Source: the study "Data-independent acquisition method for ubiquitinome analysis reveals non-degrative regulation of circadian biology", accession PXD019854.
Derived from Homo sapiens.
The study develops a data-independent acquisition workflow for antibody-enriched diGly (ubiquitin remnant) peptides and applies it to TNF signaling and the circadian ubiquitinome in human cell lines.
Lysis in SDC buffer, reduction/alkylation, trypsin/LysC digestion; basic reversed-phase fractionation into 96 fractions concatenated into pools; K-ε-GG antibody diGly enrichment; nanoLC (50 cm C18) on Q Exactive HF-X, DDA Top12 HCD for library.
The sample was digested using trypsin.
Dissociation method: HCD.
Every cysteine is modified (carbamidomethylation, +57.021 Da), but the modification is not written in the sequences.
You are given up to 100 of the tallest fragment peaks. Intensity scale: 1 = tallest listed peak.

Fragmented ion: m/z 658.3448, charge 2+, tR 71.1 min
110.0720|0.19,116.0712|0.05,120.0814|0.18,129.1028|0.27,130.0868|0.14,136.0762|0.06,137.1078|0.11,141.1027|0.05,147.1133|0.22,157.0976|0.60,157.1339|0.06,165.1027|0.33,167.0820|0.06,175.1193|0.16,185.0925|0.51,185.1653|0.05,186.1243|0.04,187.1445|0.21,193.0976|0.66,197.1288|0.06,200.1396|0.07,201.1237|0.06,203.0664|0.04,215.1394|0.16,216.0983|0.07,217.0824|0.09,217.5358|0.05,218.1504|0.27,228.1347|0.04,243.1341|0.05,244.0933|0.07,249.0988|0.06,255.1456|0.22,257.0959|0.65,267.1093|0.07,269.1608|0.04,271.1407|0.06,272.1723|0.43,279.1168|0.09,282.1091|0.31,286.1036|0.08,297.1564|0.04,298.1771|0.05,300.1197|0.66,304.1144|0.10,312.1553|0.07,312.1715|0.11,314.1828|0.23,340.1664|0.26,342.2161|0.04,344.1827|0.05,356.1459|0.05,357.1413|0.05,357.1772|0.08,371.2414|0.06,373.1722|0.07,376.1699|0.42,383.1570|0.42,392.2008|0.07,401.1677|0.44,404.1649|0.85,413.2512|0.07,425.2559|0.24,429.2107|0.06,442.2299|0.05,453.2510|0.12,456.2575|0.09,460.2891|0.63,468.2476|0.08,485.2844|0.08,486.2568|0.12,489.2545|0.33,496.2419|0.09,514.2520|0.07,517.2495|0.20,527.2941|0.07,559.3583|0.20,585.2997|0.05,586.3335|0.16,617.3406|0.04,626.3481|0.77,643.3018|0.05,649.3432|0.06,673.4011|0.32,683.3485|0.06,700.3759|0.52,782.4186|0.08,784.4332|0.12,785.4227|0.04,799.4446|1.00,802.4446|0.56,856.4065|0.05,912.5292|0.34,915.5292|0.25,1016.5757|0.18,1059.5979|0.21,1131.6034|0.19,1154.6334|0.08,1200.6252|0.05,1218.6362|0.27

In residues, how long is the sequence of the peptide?
11 residues.

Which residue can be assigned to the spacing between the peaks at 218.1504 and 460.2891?
The spacing comes out at 242.1387. That corresponds to lysine (K) with a diglycine remnant of ubiquitin, residue mass 242.1379.

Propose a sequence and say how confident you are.
PSDTIENVK[GG]AK
ID confidence: firm
Lower-ranked matches: none found

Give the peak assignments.
147.1133 is y1, 218.1504 is y2, 460.2891 is y3, 559.3583 is y4, 673.4011 is y5, 802.4446 is y6, 915.5292 is y7, 1016.5757 is y8, 1131.6034 is y9, 1218.6362 is y10, 185.0925 is b2, 300.1197 is b3, 401.1677 is b4, 514.2520 is b5, 643.3018 is b6, 856.4065 is b8, 585.2997 is b10++, 129.1028 is y1-H2O, 130.0868 is y1-NH3, 200.1396 is y2-H2O, 201.1237 is y2-NH3, 784.4332 is y6-H2O, 785.4227 is y6-NH3, 1200.6252 is y10-H2O, 167.0820 is b2-H2O, 282.1091 is b3-H2O, 383.1570 is b4-H2O, 496.2419 is b5-H2O, 157.0976 is a2, 373.1722 is a4, 486.2568 is a5, 649.3432 is parent-H2O++, 286.1036 is int SDT-H2O, 304.1144 is int SDT, 344.1827 is int TIE, 357.1772 is int IEN, 413.2512 is int VK[GG]A, 456.2575 is int NVK[GG], 527.2941 is int NVK[GG]A

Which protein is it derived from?
Ubiquitin-ribosomal protein eL40 fusion protein (UBA52, P62987), residues 19 to 29; number of other genes with the same peptide: 3.

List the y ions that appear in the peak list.
y1, y2, y3, y4, y5, y6, y7, y8, y9 and y10.